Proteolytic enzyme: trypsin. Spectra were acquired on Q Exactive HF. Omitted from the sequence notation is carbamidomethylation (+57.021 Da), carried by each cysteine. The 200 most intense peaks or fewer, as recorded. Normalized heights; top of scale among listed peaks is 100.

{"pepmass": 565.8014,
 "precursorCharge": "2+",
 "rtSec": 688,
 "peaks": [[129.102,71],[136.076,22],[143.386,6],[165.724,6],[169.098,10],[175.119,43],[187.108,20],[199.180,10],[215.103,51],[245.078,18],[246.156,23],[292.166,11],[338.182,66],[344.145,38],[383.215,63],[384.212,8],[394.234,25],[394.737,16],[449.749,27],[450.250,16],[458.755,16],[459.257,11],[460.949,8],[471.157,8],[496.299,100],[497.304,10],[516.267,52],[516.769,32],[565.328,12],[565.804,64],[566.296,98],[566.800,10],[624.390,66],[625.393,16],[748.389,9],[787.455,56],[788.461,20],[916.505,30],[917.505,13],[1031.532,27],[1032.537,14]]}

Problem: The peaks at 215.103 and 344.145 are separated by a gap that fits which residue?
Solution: A gap of 129.042 fits glutamate (E), residue mass 129.043.

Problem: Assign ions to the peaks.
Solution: y1 175.119, y2 246.156, y3 383.215, y4 496.299, y5 624.390, y6 787.455, y6^2 394.234, y7 916.505, y7^2 458.755, y8 1031.532, y8^2 516.267, b2 215.103, b3 344.145, b6 748.389, y7-H2O^2 449.749, a2 187.108, precursor^2 565.804, internal-DE 245.078, internal-YK 292.166, imm(Y) 136.076, y6^2 iso1 394.737, y7-H2O^2 iso1 450.250, y7^2 iso1 459.257, y4 iso1 497.304, y8^2 iso1 516.769, y5 iso1 625.393, y6 iso1 788.461, y7 iso1 917.505, y8 iso1 1032.537

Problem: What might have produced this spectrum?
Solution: VDEYKLHAR - 99%